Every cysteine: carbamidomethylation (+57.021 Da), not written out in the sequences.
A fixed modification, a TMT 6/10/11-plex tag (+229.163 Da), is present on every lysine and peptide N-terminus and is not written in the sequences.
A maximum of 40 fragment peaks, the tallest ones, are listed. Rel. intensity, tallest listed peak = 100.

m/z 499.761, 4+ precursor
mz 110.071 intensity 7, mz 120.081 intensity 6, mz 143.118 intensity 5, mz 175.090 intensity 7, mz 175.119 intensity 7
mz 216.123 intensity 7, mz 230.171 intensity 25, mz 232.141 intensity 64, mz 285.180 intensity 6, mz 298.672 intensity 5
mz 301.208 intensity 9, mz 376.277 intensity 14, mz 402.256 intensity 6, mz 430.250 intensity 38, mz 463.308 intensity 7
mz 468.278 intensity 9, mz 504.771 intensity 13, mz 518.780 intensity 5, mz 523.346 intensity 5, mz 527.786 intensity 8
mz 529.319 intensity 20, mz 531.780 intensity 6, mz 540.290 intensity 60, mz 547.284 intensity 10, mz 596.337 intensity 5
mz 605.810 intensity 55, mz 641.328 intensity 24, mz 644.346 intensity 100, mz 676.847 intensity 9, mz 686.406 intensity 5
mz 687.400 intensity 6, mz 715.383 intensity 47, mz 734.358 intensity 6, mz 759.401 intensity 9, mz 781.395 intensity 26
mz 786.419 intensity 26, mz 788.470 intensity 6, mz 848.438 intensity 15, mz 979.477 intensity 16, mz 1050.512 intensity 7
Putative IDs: {"AEVDAAMAARPHSIDGR": 0.99}
PTMs: only the fixed ones
Elemental formula: C80[13C]4H139N26[15N]O27S
Theoretical neutral mass: 1995.0159 Da
Share of listed intensity explained: 78%
Bond coverage: 12 of 16
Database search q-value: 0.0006
Protein: Heterogeneous nuclear ribonucleoproteins A2/B1 (HNRNPA2B1, P22626)
Location: 73-89
Observed mass: 1995.015 Da
Cleavage: one end was not made by the enzyme
Residues whose order the peaks leave open: A9-R10, P11-H12, S13-D15
Annotation:
175.119  y1+
232.141  y2+
547.284  y5+
781.395  y7+
504.771  y9++
540.290  y10++
605.810  y11++
641.328  y12++
676.847  y13++
734.358  y14++
301.208  b1+
430.250  b2+
529.319  b3+
644.346  b4+
715.383  b5+
786.419  b6+
531.780  y10-NH3++
402.256  a2+
110.071  imm. H
230.171  intact tag

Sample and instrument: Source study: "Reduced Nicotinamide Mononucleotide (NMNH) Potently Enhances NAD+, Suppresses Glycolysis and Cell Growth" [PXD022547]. The analysed material came from Homo sapiens. The sample: material: cultured cells. Enzyme used for proteolysis: trypsin. How were the spectra acquired? On Orbitrap Fusion Lumos, using HCD.